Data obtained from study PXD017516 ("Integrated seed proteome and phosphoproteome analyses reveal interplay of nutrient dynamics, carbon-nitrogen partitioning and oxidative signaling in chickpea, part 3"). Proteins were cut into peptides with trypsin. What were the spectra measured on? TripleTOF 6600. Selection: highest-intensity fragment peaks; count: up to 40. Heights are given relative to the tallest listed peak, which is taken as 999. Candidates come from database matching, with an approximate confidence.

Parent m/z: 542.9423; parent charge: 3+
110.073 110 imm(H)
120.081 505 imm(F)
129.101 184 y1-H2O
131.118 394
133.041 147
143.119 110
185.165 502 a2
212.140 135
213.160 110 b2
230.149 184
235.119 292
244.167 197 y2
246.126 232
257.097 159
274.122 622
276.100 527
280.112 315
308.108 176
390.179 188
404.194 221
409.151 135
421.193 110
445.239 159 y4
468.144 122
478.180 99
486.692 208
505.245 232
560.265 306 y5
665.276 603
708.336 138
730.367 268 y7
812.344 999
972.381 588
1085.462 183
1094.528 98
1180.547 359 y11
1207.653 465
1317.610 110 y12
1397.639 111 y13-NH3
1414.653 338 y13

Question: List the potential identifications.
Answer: {"VIPHSESFGIDNSPK": "99%"}

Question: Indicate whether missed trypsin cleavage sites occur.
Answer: No.

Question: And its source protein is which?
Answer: 2-oxoglutarate-dependent dioxygenase DAO (LOC101506331, A0A1S2YGJ1), residues 92 to 106 (shared; other genes: 2).